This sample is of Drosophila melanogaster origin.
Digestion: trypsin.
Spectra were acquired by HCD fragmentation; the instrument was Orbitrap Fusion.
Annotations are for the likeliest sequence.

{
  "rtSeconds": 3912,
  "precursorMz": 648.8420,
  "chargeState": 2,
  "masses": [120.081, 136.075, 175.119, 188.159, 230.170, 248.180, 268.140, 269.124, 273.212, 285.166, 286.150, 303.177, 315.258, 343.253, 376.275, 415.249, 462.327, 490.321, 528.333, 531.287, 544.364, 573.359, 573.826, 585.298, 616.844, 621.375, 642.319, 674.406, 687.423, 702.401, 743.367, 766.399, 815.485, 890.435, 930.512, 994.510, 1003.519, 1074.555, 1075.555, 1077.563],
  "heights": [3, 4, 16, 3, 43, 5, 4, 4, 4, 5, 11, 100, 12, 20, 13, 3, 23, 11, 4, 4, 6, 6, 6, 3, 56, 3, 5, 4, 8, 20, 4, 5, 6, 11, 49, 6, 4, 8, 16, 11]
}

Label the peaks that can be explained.
175.12 [y1+ +R], 303.18 [y2+ +Q], 531.29 [y4+ +ID], 343.25 [b1+ +(tmt)-L], 490.32 [b2+ +F], 766.40 [b4+ +M(ox)E], 994.51 [b6+ +ID], 285.17 [y2-H2O+], 286.15 [y2-NH3+], 642.32 [y5-H2O+], 743.37 [y6-CH4SO+], 890.44 [y7-CH4SO+], 573.36 [b3-CH4SO+], 702.40 [b4-CH4SO+], 815.49 [b5-CH4SO+], 930.51 [b6-CH4SO+], 315.26 [a1+], 462.33 [a2+], 616.84 [precursor-CH4SO++], 120.08 [F immonium], 230.17 [whole tag]

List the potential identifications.
(tmt)-LFM(ox)EIDQR (confidence 0.99)

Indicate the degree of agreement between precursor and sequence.
From the calculated m/z, 648.8446, an error of -4.0 ppm follows.

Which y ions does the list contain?
y1, y2 and y4.